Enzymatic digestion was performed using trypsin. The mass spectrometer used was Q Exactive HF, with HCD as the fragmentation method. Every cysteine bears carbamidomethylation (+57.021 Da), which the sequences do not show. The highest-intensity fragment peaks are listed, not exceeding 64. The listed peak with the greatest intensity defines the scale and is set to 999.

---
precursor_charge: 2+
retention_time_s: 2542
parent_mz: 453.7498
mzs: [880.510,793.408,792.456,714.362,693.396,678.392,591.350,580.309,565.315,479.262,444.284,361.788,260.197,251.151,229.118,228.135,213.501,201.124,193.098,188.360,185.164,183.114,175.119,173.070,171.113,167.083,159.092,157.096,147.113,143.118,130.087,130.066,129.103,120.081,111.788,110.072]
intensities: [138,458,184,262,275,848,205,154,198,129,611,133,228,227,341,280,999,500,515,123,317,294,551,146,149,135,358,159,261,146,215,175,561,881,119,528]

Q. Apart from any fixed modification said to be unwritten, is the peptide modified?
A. Nope.

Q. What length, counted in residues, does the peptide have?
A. 8 residues long.

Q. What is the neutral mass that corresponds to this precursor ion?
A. 905.485 Da, i.e. (m/z − 1.00728) × 2.

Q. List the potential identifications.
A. {"LDSFPSLK": 0.99}

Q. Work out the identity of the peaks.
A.
mz,ion
120.081,Imm-F
129.103,y1-18
130.087,y1-17
147.113,y1
201.124,a2
229.118,b2
260.197,y2
444.284,y4
591.350,y5
793.408,y7